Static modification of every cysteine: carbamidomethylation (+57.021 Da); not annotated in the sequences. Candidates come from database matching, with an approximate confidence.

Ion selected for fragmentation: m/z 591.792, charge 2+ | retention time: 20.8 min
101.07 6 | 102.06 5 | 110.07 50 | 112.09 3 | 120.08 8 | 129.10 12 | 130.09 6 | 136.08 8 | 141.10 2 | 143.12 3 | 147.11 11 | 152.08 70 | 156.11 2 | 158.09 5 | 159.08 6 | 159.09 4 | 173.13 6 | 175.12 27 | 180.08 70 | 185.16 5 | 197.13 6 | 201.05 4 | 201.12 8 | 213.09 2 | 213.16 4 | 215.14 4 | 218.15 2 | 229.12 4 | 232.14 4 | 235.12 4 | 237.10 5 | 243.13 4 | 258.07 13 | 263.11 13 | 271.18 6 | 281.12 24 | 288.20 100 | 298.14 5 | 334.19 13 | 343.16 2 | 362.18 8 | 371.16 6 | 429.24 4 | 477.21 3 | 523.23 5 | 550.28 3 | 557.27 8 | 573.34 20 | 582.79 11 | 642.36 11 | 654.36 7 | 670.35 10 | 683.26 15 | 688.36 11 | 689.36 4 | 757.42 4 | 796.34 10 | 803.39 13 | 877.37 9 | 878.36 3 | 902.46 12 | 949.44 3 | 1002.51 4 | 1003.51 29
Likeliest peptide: [Acetyl]-HTVDDGLDIR (prob. 99%)
Molecular formula: C49H79N15O19; Theoretical neutral mass: 1181.5677 Da; Protein: Cullin-associated NEDD8-dissociated protein 1 (CAND1, Q86VP6); Taxon: Homo sapiens; Order taken from the database: G6-D8
Peak labels:
ion	m/z
imm. H	110.07
imm. R-NH3	112.09
a1	152.08
y1-NH3	158.09
TV-CO internal	173.13
y1	175.12
b1	180.08
TV internal	201.12
LD internal	229.12
b2-H2O	263.11
y2-NH3	271.18
b2	281.12
y2	288.20
b3-H2O	362.18
b4-H2O	477.21
y5	573.34
prec-H2O²⁺	582.79
y6-H2O	670.35
y6	688.36
y7	803.39
b8-H2O	877.37
y8	902.46
y9	1003.51

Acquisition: Species of origin: Homo sapiens. Sample conditions: run type: fraction series; material: post-mortem brain tissue; clinical group: dementia; fraction: ERLIC fraction 11. The peptides result from digestion with trypsin. Fragmentation: HCD.